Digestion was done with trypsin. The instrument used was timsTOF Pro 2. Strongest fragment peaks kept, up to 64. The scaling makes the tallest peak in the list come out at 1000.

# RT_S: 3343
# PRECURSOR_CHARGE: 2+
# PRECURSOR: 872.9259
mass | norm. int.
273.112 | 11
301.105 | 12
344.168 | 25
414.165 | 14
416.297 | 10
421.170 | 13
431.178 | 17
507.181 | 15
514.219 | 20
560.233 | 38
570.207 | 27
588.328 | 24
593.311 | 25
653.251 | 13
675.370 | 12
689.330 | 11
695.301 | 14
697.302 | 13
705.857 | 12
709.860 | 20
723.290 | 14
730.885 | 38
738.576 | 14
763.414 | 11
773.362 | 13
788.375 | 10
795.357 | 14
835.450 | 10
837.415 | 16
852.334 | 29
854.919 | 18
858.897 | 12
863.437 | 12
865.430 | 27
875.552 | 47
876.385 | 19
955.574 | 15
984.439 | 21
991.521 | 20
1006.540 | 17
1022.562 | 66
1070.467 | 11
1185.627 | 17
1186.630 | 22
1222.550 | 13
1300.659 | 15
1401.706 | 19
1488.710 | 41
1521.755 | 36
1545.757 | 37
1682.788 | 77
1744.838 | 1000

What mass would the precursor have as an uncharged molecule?
Computed: 1743.837 Da. Method: (m/z − 1.00728) × 2.

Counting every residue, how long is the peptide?
The peptide has 16 residues.

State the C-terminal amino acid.
Arginine, i.e. R.

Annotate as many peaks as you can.
y3: 416.297
b6: 560.233
y10^2: 593.311
y6: 675.370
a7: 695.301
b7: 723.290
y15^2: 837.415
y9: 1022.562
b10: 1070.467
y10: 1185.627
y10 13C: 1186.630
y11: 1300.659
y12: 1401.706
y13: 1488.710
y14: 1545.757
p: 1744.838

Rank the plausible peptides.
AQGSTDYFLSSGDKIR 99%

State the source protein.
Phytanoyl-CoA dioxygenase domain-containing protein 1 (PHYHD1, Q5SRE7), residues 63 to 78.

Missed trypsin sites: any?
Missed after K14; count 1.

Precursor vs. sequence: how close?
Error -3.2 ppm vs. calculated m/z 872.9287.